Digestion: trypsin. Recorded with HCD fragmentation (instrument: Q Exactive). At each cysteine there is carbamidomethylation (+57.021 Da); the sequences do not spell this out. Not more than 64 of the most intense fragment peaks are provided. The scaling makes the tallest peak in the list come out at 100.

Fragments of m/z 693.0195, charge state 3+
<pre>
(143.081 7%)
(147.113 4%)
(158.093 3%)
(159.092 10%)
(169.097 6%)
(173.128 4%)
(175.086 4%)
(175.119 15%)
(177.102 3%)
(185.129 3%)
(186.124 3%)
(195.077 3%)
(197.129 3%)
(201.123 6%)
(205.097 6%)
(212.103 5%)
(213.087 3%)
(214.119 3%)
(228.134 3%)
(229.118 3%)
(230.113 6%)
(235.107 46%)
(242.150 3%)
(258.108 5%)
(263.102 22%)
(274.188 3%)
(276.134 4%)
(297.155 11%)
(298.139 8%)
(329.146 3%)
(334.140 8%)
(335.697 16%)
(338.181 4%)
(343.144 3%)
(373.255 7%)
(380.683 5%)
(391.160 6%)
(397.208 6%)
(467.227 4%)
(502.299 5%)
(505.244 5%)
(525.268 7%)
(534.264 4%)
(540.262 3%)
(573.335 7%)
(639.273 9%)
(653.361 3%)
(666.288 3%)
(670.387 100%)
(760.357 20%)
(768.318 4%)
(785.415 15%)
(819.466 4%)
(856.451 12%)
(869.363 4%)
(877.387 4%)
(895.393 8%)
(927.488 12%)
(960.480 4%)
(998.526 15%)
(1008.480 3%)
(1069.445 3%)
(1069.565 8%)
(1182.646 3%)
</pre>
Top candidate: DFAGFQTQLAAAADPAEVVR (99%)
Formula: C92H141N25O30
Calculated monoisotopic mass: 2076.0276 Da
Error: +4.4 ppm
Intensity explained: 77%
Bond coverage: 16 of 19
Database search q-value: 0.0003
Explained peaks:
<pre>
(143.081 7%) int AA
(147.113 4%) ?
(158.093 3%) y1-NH3
(159.092 10%) ?
(169.097 6%) int PA
(173.128 4%) ?
(175.086 4%) ?
(175.119 15%) y1
(177.102 3%) int GF-CO
(185.129 3%) int LA
(186.124 3%) ?
(195.077 3%) ?
(197.129 3%) ?
(201.123 6%) int EV-CO
(205.097 6%) int GF
(212.103 5%) int QT-H2O
(213.087 3%) int DP
(214.119 3%) int AAA
(228.134 3%) ?
(229.118 3%) int EV
(230.113 6%) int QT
(235.107 46%) a2
(242.150 3%) int QL
(258.108 5%) int AAD
(263.102 22%) b2
(274.188 3%) y2
(276.134 4%) int FQ
(297.155 11%) ?
(298.139 8%) int PAE
(329.146 3%) int AAAD
(334.140 8%) b3
(335.697 16%) y6++
(338.181 4%) ?
(343.144 3%) ?
(373.255 7%) y3
(380.683 5%) ?
(391.160 6%) b4
(397.208 6%) int PAEV
(467.227 4%) ?
(502.299 5%) y4
(505.244 5%) int FQTQ
(525.268 7%) ?
(534.264 4%) ?
(540.262 3%) ?
(573.335 7%) y5
(639.273 9%) ?
(653.361 3%) y6-NH3
(666.288 3%) b6
(670.387 100%) y6
(760.357 20%) ?
(768.318 4%) ?
(785.415 15%) y7
(819.466 4%) ?
(856.451 12%) y8
(869.363 4%) ?
(877.387 4%) b8-H2O
(895.393 8%) b8
(927.488 12%) y9
(960.480 4%) ?
(998.526 15%) y10
(1008.480 3%) b9
(1069.445 3%) ?
(1069.565 8%) y11
(1182.646 3%) y12
</pre>